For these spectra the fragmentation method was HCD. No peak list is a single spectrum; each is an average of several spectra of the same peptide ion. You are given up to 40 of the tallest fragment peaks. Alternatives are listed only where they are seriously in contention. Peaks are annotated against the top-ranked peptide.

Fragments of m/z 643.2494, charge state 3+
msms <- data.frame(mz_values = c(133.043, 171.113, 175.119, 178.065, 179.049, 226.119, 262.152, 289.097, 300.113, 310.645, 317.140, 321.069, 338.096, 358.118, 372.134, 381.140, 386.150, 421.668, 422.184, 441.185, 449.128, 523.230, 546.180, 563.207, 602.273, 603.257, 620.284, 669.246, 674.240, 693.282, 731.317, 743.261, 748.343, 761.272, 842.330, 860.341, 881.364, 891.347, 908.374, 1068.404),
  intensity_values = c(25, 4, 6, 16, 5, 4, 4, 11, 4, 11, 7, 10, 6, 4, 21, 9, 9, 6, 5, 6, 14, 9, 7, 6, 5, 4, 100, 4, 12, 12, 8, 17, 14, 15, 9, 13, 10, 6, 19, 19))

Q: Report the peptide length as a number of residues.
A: It has 15 residues.

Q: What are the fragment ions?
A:
m/z 175.119: y1 +R
m/z 262.152: y2 +S
m/z 422.184: y3 +C[Carbamidomethyl]
m/z 523.230: y4 +T
m/z 620.284: y5 +P
m/z 310.645: y5++
m/z 748.343: y6 +Q
m/z 908.374: y7 +C[Carbamidomethyl]
m/z 1068.404: y8 +C[Carbamidomethyl]
m/z 226.119: b2 +PQ
m/z 386.150: b3 +C[Carbamidomethyl]
m/z 546.180: b4 +C[Carbamidomethyl]
m/z 674.240: b5 +Q
m/z 761.272: b6 +S
m/z 860.341: b7 +V
m/z 602.273: y5-H2O
m/z 603.257: y5-NH3
m/z 731.317: y6-NH3
m/z 891.347: y7-NH3
m/z 743.261: b6-H2O
m/z 842.330: b7-H2O
m/z 289.097: QC[Carbamidomethyl] internal
m/z 321.069: C[Carbamidomethyl]C[Carbamidomethyl] internal
m/z 449.128: QC[Carbamidomethyl]C[Carbamidomethyl] internal
m/z 133.043: imm(C(cam))

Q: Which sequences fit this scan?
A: PQC[Carbamidomethyl]C[Carbamidomethyl]QSVC[Carbamidomethyl]C[Carbamidomethyl]QPTC[Carbamidomethyl]SR (very high, 99%)